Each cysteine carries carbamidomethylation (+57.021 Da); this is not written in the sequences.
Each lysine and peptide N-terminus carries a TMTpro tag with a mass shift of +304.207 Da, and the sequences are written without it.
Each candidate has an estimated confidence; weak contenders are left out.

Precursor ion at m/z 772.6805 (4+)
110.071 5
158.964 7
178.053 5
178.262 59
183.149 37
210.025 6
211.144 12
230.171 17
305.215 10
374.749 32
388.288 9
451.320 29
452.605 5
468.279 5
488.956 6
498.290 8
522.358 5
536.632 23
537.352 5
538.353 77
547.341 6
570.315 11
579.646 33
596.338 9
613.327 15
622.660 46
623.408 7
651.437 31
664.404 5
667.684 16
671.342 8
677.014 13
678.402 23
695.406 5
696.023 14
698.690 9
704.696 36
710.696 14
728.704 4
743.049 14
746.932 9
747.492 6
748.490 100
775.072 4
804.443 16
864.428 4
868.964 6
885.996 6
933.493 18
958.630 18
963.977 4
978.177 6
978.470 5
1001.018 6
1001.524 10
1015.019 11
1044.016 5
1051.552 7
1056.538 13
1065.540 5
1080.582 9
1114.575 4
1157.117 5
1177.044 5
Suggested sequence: YQVNNKHDEEYTPLPLSK
Conf.: 99%
Mods: only the fixed ones
Calculated mass: 3086.6858 Da
Error: +2.3 ppm
Intensity explained: 65%
Bond coverage: 15 of 17
Organism: Mus musculus
Observed mass: 3086.693 Da
Peak assignments:
451.320,y1
538.353,y2
651.437,y3
748.490,y4
374.749,y4^2+
958.630,y6
468.279,b1
596.338,b2
695.406,b3
678.402,b6^2+
746.932,b7^2+
498.290,b7^3+
804.443,b8^2+
536.632,b8^3+
868.964,b9^2+
579.646,b9^3+
933.493,b10^2+
622.660,b10^3+
1015.019,b11^2+
677.014,b11^3+
1065.540,b12^2+
710.696,b12^3+
743.049,b13^3+
1056.538,b12-18^2+
183.149,int. PL-28
211.144,int. PL
110.071,imm(H)
305.215,intact tag

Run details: The sample originates from Mus musculus. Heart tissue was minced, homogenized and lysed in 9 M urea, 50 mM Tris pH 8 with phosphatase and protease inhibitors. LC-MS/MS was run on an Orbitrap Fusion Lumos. Recorded for this sample: material: heart. Protease for the digest: trypsin. Fragmentation was carried out by HCD, with Orbitrap Fusion Lumos as the instrument.